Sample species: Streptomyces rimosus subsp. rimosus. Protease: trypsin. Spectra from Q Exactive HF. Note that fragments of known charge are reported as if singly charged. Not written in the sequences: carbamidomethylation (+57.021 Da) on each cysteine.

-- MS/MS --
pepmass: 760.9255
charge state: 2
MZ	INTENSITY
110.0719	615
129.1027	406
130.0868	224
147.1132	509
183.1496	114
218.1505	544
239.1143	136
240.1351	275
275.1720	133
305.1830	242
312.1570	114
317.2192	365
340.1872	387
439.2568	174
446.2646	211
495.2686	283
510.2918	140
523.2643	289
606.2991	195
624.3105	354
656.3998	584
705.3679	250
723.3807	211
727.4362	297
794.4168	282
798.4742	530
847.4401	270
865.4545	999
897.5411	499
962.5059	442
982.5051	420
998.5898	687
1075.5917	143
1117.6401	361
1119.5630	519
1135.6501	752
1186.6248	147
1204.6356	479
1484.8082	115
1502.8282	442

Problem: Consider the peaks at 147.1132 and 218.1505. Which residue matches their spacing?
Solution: The difference is 71.0373, which corresponds to alanine (A), residue mass 71.0371.

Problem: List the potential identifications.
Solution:
1. GSLQHTVAAPIEVAK (near certain)

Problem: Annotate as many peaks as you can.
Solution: 110.07 imm H; 129.10 y1-H2O; 130.09 y1-NH3; 147.11 y1; 218.15 y2; 239.11 int. HT; 240.14 b3-H2O; 317.22 y3; 340.19 int. PIE; 439.26 int. PIEV; 446.26 y4; 495.27 a5; 510.29 int. PIEVA; 523.26 b5; 606.30 b6-H2O; 624.31 b6; 656.40 y6; 705.37 b7-H2O; 723.38 b7; 727.44 y7; 794.42 b8; 798.47 y8; 847.44 b9-H2O; 865.45 b9; 897.54 y9; 962.51 b10; 998.59 y10; 1075.59 b11; 1117.64 y11-H2O; 1135.65 y11; 1186.62 b12-H2O; 1204.64 b12

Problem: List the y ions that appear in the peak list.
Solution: y1, y2, y3, y4, y6, y7, y8, y9, y10 and y11.